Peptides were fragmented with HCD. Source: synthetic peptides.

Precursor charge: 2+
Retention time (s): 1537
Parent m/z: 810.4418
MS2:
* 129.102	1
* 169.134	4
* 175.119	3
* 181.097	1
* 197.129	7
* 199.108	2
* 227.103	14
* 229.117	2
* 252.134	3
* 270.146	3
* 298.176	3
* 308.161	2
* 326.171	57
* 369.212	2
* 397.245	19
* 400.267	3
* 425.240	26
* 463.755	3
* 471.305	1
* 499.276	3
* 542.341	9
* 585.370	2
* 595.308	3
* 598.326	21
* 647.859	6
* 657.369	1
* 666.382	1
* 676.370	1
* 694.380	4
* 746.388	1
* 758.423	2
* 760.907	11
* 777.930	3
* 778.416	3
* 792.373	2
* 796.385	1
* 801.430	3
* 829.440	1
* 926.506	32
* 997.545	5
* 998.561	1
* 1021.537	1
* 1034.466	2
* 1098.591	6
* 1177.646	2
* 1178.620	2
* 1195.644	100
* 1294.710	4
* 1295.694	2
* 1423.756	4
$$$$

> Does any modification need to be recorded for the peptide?
The answer is no.

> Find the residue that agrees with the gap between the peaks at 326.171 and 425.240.
Gap 99.069: valine (V), residue mass 99.068.

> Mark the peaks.
mz,ion
175.119,y1
400.267,y3
471.305,y4
542.341,y5
657.369,y6
758.423,y7
926.506,y9
463.755,y9^2
997.545,y10
499.276,y10^2
1098.591,y11
1195.644,y12
598.326,y12^2
1294.710,y13
647.859,y13^2
1423.756,y14
760.907,y15^2
197.129,b2
326.171,b3
425.240,b4
694.380,b7
1178.620,y12-NH3
308.161,b3-H2O
676.370,b7-H2O
169.134,a2
298.176,a3
397.245,a4
666.382,a7
801.430,precursor-H2O^2
181.097,internal-PT-H2O
199.108,internal-PT
227.103,internal-PE
229.117,internal-EV
252.134,internal-PTA-H2O
270.146,internal-PTA
369.212,internal-VPTA
595.308,internal-PEVPTA

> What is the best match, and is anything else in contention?
VPEVPTAPATDAAPKR (prob. 99%)

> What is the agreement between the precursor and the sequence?
The error is +0.7 ppm relative to the theoretical m/z of 810.4412.

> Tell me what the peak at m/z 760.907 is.
m/z 760.907 represents y15^2, namely the last 15 residues (PEVPTAPATDAAPKR), charge 2+.

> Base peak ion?
The identity of the m/z 1195.644 peak is y12: the last 12 residues (PTAPATDAAPKR), charge 1+.